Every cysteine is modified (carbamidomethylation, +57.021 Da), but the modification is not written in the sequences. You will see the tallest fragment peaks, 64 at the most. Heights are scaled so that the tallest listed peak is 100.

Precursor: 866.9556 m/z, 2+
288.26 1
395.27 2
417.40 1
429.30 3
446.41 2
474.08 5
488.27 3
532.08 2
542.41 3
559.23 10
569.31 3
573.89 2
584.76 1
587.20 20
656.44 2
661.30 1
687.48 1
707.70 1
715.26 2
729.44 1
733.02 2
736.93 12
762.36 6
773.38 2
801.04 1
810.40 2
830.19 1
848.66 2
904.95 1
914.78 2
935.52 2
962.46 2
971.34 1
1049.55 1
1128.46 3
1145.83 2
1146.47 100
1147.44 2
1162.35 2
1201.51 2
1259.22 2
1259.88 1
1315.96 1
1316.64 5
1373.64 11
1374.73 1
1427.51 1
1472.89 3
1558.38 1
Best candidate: IFVGGLPSSLTEDELR [99%]
Modified residues: none; Elemental formula: C77H125N19O26; Precursor error: -4.4 ppm; Matched intensity: 76%; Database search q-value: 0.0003
Labelled peaks:
ion	m/z
y10	1146.47
b6	587.20
y14²⁺	736.93
y13	1373.64
a6	559.23
y6	762.36
b5	474.08
y10-H2O	1128.46
y14	1472.89
b6-H2O	569.31
y4	532.08
y10²⁺	573.89
b12	1201.51
y8	962.46
y10 M+1	1147.44
y13 M+1	1374.73
y5	661.30

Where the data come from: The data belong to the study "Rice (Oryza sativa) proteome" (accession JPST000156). Taxonomy: Oryza sativa. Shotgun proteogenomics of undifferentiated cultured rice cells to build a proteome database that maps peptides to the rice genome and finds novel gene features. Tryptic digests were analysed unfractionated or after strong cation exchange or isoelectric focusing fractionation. Conditions of this sample: material: undifferentiated cultured cells; extract: tryptic digest; fraction: IEF fraction 1. Digestion was done with trypsin. The spectra were recorded on LTQ Orbitrap. Fragment m/z values are accurate only to about 0.5.